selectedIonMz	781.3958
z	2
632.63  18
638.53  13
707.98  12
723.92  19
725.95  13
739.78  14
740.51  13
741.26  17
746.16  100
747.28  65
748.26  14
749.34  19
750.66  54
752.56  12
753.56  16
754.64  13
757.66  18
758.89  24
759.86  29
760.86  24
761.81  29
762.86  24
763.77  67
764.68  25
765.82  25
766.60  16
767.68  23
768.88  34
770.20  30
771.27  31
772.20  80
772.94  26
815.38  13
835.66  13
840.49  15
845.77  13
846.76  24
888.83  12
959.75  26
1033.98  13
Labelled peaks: y5 (632.63) | y7 +VD (846.76) | y8 +I (959.75) | precursor-H2O++ (772.20)
Suggested sequence: GGGQTSDIVDSLEKR
Conf.: strong
PTMs: none
Chemical formula: C63H108N20O26
Monoisotopic mass: 1560.7744 Da
Matched intensity: 14%
Measured neutral mass: 1560.777 Da
Order taken from the database: G1-D7, V9-D10, S11-R15

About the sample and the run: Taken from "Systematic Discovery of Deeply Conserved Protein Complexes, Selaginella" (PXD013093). Sample species: Selaginella moellendorffii. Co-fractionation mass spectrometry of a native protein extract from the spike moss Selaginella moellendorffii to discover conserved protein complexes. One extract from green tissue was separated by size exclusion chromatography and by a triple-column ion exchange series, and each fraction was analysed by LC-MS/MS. Recorded for this sample: run type: fraction series; material: green tissue; extract: native protein extract, size exclusion chromatography; fraction: SEC fraction 20. Proteins were digested with trypsin. Data acquired on Orbitrap Fusion Lumos. Fragment masses are of low resolution, good to about 0.5 m/z.